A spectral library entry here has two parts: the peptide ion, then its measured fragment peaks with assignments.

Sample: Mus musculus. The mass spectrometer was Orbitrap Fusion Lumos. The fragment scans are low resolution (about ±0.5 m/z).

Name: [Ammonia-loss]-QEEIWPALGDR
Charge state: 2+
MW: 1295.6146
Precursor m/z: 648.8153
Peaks
[129.1,9] / [130.2,7] / [136.2,10] /
[141.1,5] / [143.1,4] / [147.1,5] /
[158.1,5] <y1-NH3> / [159.1,32] <immonium W> / [169.2,10] /
[170.1,6] / [173.1,5] / [175.1,23] <y1> /
[183.2,9] / [185.2,8] / [187.2,6] /
[195.1,5] / [197.2,12] / [199.2,6] /
[200.1,6] / [213.1,17] <a2> / [215.2,6] /
[223.1,5] <b2-H2O> / [227.2,7] / [228.2,5] /
[230.2,8] / [241.2,22] <b2> / [243.2,5] /
[245.2,4] / [272.2,5] <y2-H2O> / [282.2,7] /
[315.1,5] / [324.1,4] / [325.2,5] /
[341.2,4] / [342.1,8] <a3> / [347.2,12] <y3> /
[352.2,5] <b3-H2O> / [356.1,4] / [370.1,27] <b3> /
[371.2,5] <b3 13C> / [408.2,4] / [418.3,10] /
[429.3,4] / [454.2,6] / [455.2,7] <a4> /
[456.2,4] / [460.3,8] <y4> / [461.3,4] /
[483.1,6] <b4> / [531.4,9] <y5> / [533.3,5] /
[604.3,7] / [611.4,4] <y6-NH3> / [628.3,100] <y6> /
[629.3,33] <y6 13C> / [630.3,8] / [669.3,15] <b5> /
[717.4,6] / [797.4,5] <y7-NH3> / [814.4,26] <y7> /
[815.4,15] <y7 13C> / [816.4,5] / [857.5,5] /
[1057.5,7]
END
Assignment confidence: 0.99

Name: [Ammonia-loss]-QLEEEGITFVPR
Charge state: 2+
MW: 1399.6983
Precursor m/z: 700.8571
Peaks
[129.2,28] / [130.1,21] / [136.1,27] /
[147.1,17] / [159.1,19] / [173.1,13] /
[175.1,56] <y1> / [183.2,22] / [185.2,17] /
[187.1,29] / [193.1,14] / [197.1,45] <a2> /
[199.1,15] / [201.2,13] / [213.2,21] /
[215.1,25] / [217.2,13] / [219.1,20] /
[225.1,29] <b2> / [226.2,14] / [233.2,13] /
[241.2,41] / [243.2,14] / [244.2,37] /
[245.1,16] / [247.2,14] / [254.2,15] <y2-H2O> /
[255.2,28] <y2-NH3> / [259.1,60] / [272.2,100] <y2> /
[273.2,15] / [282.2,17] / [284.2,18] /
[298.2,17] / [312.2,15] / [316.1,21] /
[323.9,14] / [326.2,17] <a3> / [345.2,17] /
[352.1,18] / [354.2,38] <b3> / [357.2,15] /
[359.2,13] / [370.2,22] / [371.2,30] <y3> /
[383.1,15] / [401.3,14] / [415.3,15] /
[427.1,21] / [430.2,15] / [438.4,13] /
[441.2,15] / [458.3,13] / [483.3,19] <b4> /
[518.3,34] <y4> / [572.7,14] / [619.3,97] <y5> /
[620.2,19] <y5 13C> / [683.4,14] / [732.4,15] <y6> /
[789.5,84] <y7> / [790.4,24] <y7 13C> / [918.5,28] <y8> /
[919.4,16] <y8 13C>
END
Assignment confidence: 0.99

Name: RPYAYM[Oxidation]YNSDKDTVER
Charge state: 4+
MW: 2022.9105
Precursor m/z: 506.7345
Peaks
[129.2,31] <a1> / [130.2,8] / [136.1,100] <immonium Y> /
[137.1,9] / [147.1,15] / [173.1,12] /
[175.1,39] <y1> / [199.2,10] / [207.2,8] /
[209.1,7] <b3^2+> / [216.1,21] / [219.2,10] /
[233.2,8] / [234.2,26] / [244.2,7] /
[246.2,13] / [254.1,10] <b2> / [261.2,8] /
[271.1,7] / [272.2,11] / [274.2,12] /
[278.2,9] / [283.1,13] / [292.2,22] /
[303.2,8] / [304.2,11] <y2> / [326.2,7] <b5^2+> /
[374.2,8] <y6^2+> / [389.2,10] <a3> / [400.3,13] <b3-NH3> /
[403.2,10] <y3> / [417.2,14] <b3> / [418.2,7] /
[420.1,10] / [435.4,14] / [443.2,9] /
[454.5,11] / [460.3,26] <a4> / [461.3,12] /
[467.2,8] / [471.3,7] <b4-NH3> / [475.3,10] <y8^2+> /
[488.3,53] <b4> / [489.2,31] / [490.3,8] /
[497.4,8] / [498.4,8] / [504.2,26] <y4> /
[523.7,9] / [538.0,7] / [586.3,33] /
[587.3,12] / [605.2,9] / [614.0,8] <y10^2+> /
[619.4,26] <y5> / [620.2,12] <y5 13C> / [623.3,16] <a5 or y15^3+> /
[624.3,10] / [651.3,41] <b5> / [652.4,16] <b5 13C> /
[679.3,8] / [747.3,9] <y6> / [799.3,7] /
[949.5,10] <y8>
END
Assignment confidence: 0.99